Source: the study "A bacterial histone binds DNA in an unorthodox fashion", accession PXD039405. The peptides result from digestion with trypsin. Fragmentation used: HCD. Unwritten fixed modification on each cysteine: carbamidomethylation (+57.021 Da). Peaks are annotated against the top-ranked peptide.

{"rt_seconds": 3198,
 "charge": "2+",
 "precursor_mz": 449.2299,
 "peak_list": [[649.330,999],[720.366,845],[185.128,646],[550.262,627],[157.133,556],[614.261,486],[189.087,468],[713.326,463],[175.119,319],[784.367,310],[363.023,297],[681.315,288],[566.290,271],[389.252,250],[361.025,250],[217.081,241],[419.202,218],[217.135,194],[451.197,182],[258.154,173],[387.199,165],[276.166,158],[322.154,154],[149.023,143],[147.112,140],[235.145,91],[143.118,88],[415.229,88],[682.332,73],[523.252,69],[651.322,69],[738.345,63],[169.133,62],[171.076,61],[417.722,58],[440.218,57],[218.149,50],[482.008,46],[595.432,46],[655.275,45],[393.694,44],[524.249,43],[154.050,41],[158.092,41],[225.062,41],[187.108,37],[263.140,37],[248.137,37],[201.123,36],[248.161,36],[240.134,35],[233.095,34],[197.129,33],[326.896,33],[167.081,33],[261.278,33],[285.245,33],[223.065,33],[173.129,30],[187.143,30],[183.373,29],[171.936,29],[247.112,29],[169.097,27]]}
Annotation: y1 +R = 175.119 | y2 +M[Oxidation] = 322.154 | y3 +E = 451.197 | y4 +Y = 614.261 | y5 +V = 713.326 | y6 +A = 784.367 | b2 +IA = 185.128 | y1-NH3 = 158.092 | y2-CH4SO = 258.154 | y3-CH4SO = 387.199 | y4-CH4SO = 550.262 | y5-CH4SO = 649.330 | y6-CH4SO = 720.366 | a2 = 157.133
Putative peptide: IAVYEM[Oxidation]R
Probability correct: 99%
Also possible: none
Modified residues: oxidation on M6
Chemical formula: C39H64N10O12S
Precursor error: +3.0 ppm
Share of listed intensity explained: 56%
Bond coverage: 6 of 6
Source protein: Transcription antitermination protein NusB (nusB, Q6MNX9)
Residues: 87-93
Taxon: Bdellovibrio bacteriovorus
Order not shown by the fragments: none